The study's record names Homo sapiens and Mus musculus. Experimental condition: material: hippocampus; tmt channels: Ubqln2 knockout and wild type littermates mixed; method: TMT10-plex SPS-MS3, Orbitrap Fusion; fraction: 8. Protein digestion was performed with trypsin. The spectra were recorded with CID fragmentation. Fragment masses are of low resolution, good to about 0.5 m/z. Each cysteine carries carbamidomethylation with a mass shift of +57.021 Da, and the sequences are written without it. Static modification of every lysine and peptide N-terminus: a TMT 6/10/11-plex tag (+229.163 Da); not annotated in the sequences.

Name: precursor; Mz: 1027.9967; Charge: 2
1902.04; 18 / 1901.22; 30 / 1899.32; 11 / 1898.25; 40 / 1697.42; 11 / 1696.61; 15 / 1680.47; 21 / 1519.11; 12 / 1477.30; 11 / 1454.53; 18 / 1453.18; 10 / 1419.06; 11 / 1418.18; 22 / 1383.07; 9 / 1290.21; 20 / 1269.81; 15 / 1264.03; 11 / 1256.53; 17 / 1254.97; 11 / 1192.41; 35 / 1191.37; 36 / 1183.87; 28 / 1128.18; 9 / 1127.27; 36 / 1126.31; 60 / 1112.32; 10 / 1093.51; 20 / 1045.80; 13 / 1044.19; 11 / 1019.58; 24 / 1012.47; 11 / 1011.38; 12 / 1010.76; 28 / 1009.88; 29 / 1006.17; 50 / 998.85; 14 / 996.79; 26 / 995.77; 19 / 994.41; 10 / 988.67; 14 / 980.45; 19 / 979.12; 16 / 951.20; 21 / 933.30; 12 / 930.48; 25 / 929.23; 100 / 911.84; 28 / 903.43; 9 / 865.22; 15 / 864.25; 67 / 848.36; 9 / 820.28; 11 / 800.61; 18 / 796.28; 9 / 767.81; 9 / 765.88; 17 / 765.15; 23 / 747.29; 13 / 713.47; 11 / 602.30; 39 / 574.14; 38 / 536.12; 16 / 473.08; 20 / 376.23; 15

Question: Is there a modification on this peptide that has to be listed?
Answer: No, there is none to report.

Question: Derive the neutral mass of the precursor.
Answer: A neutral mass of 2053.979 Da follows from (m/z − 1.00728) × 2.

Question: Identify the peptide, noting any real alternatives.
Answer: ENEYVFDEYTCK
How sure: almost certain, 99%

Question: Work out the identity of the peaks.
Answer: {"b2": 473.08, "y2": 536.12, "a3": 574.14, "b3": 602.30, "b4-H2O": 747.29, "b4": 765.15, "b5": 864.25, "b5 iso1": 865.22, "y5": 929.23, "b6": 1011.38, "y6": 1044.19, "b7": 1126.31, "b7 iso1": 1127.27, "y7": 1191.37, "y11": 1696.61, "y11 iso1": 1697.42}

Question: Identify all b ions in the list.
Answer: b2, b3, b4, b5, b6 and b7.